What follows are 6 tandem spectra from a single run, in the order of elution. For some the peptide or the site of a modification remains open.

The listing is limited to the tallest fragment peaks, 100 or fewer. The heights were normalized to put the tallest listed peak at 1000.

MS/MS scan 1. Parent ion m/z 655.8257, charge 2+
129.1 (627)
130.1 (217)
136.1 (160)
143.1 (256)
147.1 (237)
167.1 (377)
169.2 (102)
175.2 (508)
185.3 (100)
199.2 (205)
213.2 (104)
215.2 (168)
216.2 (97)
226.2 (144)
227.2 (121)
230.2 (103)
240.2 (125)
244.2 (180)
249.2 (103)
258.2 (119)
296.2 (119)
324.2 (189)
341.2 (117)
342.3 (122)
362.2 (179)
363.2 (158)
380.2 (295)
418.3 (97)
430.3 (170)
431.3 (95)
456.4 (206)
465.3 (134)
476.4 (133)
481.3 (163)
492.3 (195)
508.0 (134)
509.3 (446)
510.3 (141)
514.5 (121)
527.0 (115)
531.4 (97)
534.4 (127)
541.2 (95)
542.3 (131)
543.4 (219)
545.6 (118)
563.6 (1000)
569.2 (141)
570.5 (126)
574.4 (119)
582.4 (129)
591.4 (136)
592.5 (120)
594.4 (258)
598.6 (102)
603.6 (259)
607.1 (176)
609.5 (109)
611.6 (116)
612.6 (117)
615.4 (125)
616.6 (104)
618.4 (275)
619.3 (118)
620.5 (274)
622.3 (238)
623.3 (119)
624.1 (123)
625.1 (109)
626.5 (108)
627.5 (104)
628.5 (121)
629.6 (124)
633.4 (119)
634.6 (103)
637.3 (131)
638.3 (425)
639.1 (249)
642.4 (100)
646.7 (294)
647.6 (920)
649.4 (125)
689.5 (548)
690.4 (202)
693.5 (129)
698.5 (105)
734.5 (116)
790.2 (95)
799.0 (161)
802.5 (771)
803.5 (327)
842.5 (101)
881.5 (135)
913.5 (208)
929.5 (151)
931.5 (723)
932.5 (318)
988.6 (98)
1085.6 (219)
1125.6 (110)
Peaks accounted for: {"y1": 175.2, "y3": 418.3, "y4": 531.4, "y5": 618.4, "y6": 689.5, "y7": 802.5, "y8": 931.5, "y9": 1125.6, "y9++": 563.6, "y10++": 620.5, "b3": 380.2, "b4": 509.3, "b5": 622.3, "y8-H2O": 913.5, "b2-NH3": 169.2, "b3-H2O": 362.2, "b4 M+1": 510.3, "y5 M+1": 619.3, "b5 M+1": 623.3, "y6 M+1": 690.4, "y7 M+1": 803.5, "y8 M+1": 932.5}
Best hit: ANH(+57.02)EIASLQDR - 0.70

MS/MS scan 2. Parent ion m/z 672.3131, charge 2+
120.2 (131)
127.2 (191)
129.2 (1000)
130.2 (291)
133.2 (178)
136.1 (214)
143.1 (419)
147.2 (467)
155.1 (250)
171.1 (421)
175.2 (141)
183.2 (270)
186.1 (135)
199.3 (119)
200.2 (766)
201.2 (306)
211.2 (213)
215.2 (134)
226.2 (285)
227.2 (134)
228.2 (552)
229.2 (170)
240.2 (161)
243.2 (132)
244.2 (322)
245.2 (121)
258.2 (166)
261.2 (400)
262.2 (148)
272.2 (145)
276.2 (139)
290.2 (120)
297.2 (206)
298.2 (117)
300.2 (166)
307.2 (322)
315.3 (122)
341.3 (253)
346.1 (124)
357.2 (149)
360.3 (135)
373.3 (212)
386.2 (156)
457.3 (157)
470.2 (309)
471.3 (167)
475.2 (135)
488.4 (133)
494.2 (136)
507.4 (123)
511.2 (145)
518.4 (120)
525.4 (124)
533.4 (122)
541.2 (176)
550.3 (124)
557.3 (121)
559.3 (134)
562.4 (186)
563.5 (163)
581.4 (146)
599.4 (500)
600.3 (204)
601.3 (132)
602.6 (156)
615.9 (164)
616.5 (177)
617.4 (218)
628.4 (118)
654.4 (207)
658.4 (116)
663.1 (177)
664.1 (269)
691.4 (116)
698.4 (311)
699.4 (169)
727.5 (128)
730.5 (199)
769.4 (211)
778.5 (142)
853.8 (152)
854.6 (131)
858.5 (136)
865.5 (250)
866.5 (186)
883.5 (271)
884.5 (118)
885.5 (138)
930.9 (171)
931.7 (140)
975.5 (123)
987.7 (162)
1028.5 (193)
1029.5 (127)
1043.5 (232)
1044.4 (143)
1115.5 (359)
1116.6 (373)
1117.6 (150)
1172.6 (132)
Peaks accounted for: {"y1": 147.2, "y2": 261.2, "y3": 360.3, "y4": 475.2, "y5": 562.4, "y6": 691.4, "y7": 778.5, "y8": 865.5, "y9": 1028.5, "y10": 1115.5, "b2": 228.2, "b3": 315.3, "y1-H2O": 129.2, "y2-H2O": 243.2, "y2-NH3": 244.2, "y4-H2O": 457.3, "b2-NH3": 211.2, "b3-H2O": 297.2, "a2": 200.2, "precursor-H2O++": 663.1, "immonium Y": 136.1, "y9 M+1": 1029.5}
Best hit: NLSYSSESDVNK with an M+1 precursor - 0.99
Calculated monoisotopic mass: 1341.6048 Da
Share of listed intensity explained: 31%

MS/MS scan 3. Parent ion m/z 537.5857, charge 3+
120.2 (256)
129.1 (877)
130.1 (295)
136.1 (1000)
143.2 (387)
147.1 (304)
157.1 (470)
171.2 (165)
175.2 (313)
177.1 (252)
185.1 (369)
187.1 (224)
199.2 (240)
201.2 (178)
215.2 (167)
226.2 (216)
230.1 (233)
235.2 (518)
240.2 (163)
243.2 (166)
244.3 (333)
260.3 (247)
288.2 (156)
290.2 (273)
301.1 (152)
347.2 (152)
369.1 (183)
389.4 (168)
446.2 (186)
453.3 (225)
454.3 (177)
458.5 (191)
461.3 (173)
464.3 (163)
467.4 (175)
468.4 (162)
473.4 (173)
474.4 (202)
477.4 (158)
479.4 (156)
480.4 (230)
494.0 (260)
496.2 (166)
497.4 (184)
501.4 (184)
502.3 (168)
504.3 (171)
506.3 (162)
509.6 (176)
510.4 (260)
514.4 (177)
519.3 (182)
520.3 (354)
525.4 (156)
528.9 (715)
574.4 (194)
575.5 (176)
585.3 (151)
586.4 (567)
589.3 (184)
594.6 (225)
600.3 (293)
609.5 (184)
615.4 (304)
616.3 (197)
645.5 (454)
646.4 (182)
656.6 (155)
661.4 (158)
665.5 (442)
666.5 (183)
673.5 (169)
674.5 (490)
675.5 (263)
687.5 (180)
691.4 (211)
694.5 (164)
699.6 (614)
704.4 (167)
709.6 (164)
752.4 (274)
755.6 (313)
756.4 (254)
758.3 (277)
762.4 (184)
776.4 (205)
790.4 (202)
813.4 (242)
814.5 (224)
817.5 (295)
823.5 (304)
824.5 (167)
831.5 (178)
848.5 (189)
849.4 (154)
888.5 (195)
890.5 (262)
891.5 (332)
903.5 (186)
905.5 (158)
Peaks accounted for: {"y1": 175.2, "y4": 480.4, "y6": 665.5, "y7": 752.4, "y8": 823.5, "y9++": 494.0, "y11++": 594.6, "y12++": 674.5, "b4": 510.4, "b8++": 473.4, "y1-H2O": 157.1, "a2": 235.2, "immonium F": 120.2, "immonium Y": 136.1, "y6 M+1": 666.5, "y8 M+1": 824.5}
Best hit: VYC(+57.02)SNYASGKFTGR with an M+1 precursor - 0.99
Calculated monoisotopic mass: 1608.7355 Da
Share of listed intensity explained: 22%

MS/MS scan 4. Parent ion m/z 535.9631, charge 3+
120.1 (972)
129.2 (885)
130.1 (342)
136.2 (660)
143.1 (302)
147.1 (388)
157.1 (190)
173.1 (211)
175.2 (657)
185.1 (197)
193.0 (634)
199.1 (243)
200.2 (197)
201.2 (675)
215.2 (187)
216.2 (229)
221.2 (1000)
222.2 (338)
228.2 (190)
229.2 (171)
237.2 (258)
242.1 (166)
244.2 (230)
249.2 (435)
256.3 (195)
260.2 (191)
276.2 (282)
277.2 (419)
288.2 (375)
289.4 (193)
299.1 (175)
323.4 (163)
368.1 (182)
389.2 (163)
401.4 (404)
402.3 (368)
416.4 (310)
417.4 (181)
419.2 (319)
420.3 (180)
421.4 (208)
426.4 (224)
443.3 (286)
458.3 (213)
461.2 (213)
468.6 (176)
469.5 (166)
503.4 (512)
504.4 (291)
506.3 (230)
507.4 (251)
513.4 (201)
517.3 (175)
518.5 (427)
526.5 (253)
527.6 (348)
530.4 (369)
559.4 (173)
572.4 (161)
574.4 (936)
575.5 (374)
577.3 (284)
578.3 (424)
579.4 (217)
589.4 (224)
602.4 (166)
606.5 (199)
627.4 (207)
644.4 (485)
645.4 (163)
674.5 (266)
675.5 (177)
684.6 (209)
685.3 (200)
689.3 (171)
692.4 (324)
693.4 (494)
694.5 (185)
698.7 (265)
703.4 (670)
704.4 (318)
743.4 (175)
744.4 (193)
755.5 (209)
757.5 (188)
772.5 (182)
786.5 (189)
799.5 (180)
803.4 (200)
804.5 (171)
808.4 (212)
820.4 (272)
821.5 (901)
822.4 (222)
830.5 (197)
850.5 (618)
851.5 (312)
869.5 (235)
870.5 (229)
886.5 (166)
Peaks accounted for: {"y1": 175.2, "y2": 288.2, "y3": 401.4, "y4": 530.4, "y5": 644.4, "y6": 772.5, "y7": 886.5, "b2": 216.2, "b4": 443.3, "b5": 606.5, "y1-H2O": 157.1, "y5-NH3": 627.4, "b2-NH3": 199.1, "b5-NH3": 589.4, "immonium Y": 136.2, "y5 M+1": 645.4}
Best hit: SKNIYLNQNELIR with an M+1 precursor - 0.99
Calculated monoisotopic mass: 1603.8682 Da
Share of listed intensity explained: 16%

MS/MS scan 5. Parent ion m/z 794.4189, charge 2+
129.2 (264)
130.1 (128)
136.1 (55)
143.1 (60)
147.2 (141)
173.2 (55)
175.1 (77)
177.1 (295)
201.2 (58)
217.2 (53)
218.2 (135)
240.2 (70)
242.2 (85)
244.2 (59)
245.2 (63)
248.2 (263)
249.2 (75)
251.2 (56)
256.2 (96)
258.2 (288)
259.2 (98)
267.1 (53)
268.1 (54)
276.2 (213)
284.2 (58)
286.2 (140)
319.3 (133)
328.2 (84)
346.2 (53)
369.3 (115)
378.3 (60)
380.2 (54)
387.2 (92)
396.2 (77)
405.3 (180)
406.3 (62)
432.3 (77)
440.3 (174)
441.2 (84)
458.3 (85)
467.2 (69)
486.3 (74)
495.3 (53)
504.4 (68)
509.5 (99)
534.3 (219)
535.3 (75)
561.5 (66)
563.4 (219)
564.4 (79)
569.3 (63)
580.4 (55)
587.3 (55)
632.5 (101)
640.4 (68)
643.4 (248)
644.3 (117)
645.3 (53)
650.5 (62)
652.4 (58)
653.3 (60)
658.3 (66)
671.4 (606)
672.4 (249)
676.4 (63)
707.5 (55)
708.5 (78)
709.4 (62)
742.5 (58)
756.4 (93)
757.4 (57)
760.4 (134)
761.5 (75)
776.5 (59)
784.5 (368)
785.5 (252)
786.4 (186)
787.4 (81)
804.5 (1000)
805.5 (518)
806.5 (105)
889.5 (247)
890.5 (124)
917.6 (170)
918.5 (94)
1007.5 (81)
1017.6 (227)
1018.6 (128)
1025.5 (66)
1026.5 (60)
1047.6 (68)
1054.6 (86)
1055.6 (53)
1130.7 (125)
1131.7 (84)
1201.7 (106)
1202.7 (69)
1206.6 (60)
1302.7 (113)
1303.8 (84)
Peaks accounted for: {"y1": 175.1, "y2": 276.2, "y4": 432.3, "y6": 632.5, "y7": 760.4, "y8": 889.5, "y9": 1017.6, "y9++": 509.5, "y10": 1130.7, "y11": 1201.7, "y12": 1302.7, "y13++": 708.5, "b1": 173.2, "b2": 286.2, "b3": 387.2, "b4": 458.3, "b2-H2O": 268.1, "b3-H2O": 369.3, "b4-H2O": 440.3, "a6": 671.4, "a2 or y2-H2O": 258.2, "y7 M+1": 761.5, "y8 M+1": 890.5, "y9 M+1": 1018.6, "y10 M+1": 1131.7, "y11 M+1": 1202.7, "y12 M+1": 1303.8}
Best hit: (+57.02)-DLTALKEQAEGVTR - 0.65; or D(+57.02)LTALKEQAEGVTR - 0.20

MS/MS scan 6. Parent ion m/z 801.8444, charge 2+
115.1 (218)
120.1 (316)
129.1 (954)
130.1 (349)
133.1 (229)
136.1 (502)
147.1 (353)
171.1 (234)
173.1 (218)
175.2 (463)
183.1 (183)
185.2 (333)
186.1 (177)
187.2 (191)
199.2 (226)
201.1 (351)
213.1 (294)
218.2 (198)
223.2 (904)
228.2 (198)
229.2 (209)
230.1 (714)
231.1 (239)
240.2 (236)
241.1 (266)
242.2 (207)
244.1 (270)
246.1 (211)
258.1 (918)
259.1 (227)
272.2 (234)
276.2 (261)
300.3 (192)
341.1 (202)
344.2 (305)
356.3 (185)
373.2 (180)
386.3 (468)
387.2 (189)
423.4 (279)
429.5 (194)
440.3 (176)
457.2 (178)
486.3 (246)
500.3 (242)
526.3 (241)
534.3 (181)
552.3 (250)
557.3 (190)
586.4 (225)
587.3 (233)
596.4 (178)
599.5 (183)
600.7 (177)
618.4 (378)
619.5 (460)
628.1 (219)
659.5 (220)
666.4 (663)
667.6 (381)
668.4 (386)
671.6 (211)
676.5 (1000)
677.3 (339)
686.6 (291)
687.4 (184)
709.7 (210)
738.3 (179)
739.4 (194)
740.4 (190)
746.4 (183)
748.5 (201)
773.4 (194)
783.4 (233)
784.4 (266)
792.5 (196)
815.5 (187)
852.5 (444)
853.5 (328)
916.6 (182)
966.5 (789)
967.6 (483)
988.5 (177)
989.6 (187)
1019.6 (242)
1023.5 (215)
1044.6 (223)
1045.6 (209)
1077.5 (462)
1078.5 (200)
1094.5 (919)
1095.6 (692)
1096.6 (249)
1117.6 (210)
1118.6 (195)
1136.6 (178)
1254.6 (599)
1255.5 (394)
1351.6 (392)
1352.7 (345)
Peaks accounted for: {"y1": 175.2, "y2": 276.2, "y3": 423.4, "y4": 552.3, "y5": 666.4, "y6": 852.5, "y7": 966.5, "y8": 1094.5, "y9": 1254.6, "y10": 1351.6, "y10++": 676.5, "y4-H2O": 534.3, "a2": 223.2, "precursor-H2O++": 792.5, "immonium F": 120.1, "immonium Y": 136.1, "y7 M+1": 967.6, "y8 M+1": 1095.6, "y9 M+1": 1255.5, "y10 M+1": 1352.7}
Best hit: SYPC(+57.02)QNWNEFTR with an M+1 precursor - 0.99
Calculated monoisotopic mass: 1600.6729 Da
Share of listed intensity explained: 32%

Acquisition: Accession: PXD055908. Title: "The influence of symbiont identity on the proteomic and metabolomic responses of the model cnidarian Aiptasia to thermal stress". Species sampled: Exaiptasia diaphana. Host fraction separated from symbionts by centrifugation, freeze-dried; proteins from metabolite-extraction pellet by filter-aided prep (SDC, reduction, alkylation, trypsin), C18 desalting; nanoLC C18 gradient, Orbitrap Fusion Lumos DDA top-20 HCD, ion-trap MS2. The sample: material: host tissue fraction (symbionts removed). The peptides come from proteins digested with trypsin. Acquisition details: instrument Orbitrap Fusion Lumos, fragmentation HCD. MS2 resolution: low (0.5 m/z tolerance).